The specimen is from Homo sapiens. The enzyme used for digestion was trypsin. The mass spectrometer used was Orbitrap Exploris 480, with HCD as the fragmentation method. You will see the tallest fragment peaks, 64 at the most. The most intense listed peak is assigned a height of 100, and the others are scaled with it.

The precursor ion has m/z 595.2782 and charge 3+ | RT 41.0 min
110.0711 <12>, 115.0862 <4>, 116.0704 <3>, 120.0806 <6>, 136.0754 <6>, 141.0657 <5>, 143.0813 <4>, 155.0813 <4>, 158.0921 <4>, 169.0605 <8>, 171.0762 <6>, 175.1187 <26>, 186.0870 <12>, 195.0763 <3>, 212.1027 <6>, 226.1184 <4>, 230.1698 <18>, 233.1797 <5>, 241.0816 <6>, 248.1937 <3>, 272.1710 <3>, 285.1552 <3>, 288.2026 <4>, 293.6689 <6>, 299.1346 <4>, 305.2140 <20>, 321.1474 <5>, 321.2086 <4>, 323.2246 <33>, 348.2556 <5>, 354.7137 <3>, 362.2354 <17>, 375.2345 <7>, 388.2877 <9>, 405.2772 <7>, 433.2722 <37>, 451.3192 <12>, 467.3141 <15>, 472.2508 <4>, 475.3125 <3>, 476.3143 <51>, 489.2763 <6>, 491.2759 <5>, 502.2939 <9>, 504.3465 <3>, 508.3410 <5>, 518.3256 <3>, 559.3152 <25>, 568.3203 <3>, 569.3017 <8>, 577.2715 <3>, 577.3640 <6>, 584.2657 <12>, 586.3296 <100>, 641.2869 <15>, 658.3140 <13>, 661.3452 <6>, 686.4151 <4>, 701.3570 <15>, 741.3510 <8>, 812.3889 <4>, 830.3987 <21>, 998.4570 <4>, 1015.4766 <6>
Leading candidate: [+304.2071]-GAC[+47.9847]GQGQEDPNSLR, fairly confident
Formula: C63[13C]7H115N21[15N]2O29S
Calculated mass: 1782.8127 Da
Mass error: +0.0 ppm
Intensity explained: 51%
Backbone bonds with an ion: 12 of 13
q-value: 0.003
From protein: Serine protease HTRA1 (HTRA1, Q92743)
Residues: 153-166
Taxon: Homo sapiens
Precursor neutral mass: 1782.813 Da
Fragment ions: 158.0921 y1-NH3 | 175.1187 y1 | 186.0870 int GQ | 212.1027 int PN | 285.1552 y5-NH3²⁺ | 288.2026 y2 | 293.6689 y5²⁺ | 299.1346 int PNS | 305.2140 whole tag | 362.2354 b1 | 375.2345 y3 | 405.2772 a2 | 433.2722 b2 | 472.2508 y4-NH3 | 489.2763 y4 | 568.3203 y5-H2O | 569.3017 y5-NH3 | 584.2657 b3 | 586.3296 y5 | 641.2869 b4 | 701.3570 y6 | 812.3889 y7-H2O | 830.3987 y7 | 998.4570 y9-NH3 | 1015.4766 y9